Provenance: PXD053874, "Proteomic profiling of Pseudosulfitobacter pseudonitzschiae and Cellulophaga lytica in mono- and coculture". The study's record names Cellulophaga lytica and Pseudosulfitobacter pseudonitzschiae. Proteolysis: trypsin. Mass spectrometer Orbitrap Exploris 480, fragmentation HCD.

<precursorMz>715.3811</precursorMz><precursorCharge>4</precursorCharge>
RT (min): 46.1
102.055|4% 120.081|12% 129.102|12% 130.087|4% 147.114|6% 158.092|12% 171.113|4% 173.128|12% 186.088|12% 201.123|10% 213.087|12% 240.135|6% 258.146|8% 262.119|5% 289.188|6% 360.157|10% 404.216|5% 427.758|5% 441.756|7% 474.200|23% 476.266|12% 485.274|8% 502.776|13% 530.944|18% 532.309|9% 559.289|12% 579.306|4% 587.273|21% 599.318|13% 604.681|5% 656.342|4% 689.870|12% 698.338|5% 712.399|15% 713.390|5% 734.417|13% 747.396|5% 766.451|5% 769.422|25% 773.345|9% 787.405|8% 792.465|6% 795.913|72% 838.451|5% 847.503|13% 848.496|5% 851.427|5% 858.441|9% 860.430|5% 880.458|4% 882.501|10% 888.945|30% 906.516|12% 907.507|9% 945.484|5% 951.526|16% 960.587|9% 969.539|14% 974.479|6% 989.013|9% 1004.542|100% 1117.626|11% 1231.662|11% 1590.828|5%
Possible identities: {"NAGKDIIGLSLGEPDFNIPDFIKDAAK": "very strong"}
Modified residues: none
Elemental formula: C129H204N32O41
Calculated monoisotopic mass: 2857.4862 Da
Error: +3.2 ppm
Share of listed intensity explained: 77%
Bond coverage: 19 of 26
Source protein: Aminotransferase (Celly_0638, F0RB71)
Organism: Cellulophaga lytica
Residues the ladder does not order: N1-A2, G3-I6, P19-D20, F21-I22
Annotated peaks: 102.055 (immonium E), 120.081 (immonium F), 129.102 (y1-H2O), 130.087 (y1-NH3), 147.114 (y1), 158.092 (a2), 171.113 (internal-IG), 186.088 (b2), 201.123 (y2-NH3), 213.087 (internal-PD), 258.146 (y5-NH3^2), 262.119 (internal-FN), 289.188 (y3), 360.157 (internal-PDF), 404.216 (y4), 441.756 (b9^2), 474.200 (internal-PDFN), 476.266 (b10-H2O^2), 485.274 (b10^2), 502.776 (y9^2), 530.944 (y14^3), 532.309 (y5), 599.318 (b6), 689.870 (y12^2), 712.399 (b7), 747.396 (y13^2), 769.422 (b8), 787.405 (y14-NH3^2), 792.465 (y7), 795.913 (y14^2), 851.427 (y15-H2O^2), 860.430 (y15^2), 882.501 (b9), 888.945 (y16^2), 945.484 (y17^2), 951.526 (b10-H2O), 969.539 (b10), 989.013 (y18^2), 1004.542 (y9), 1117.626 (y10), 1231.662 (y11), 1590.828 (y14)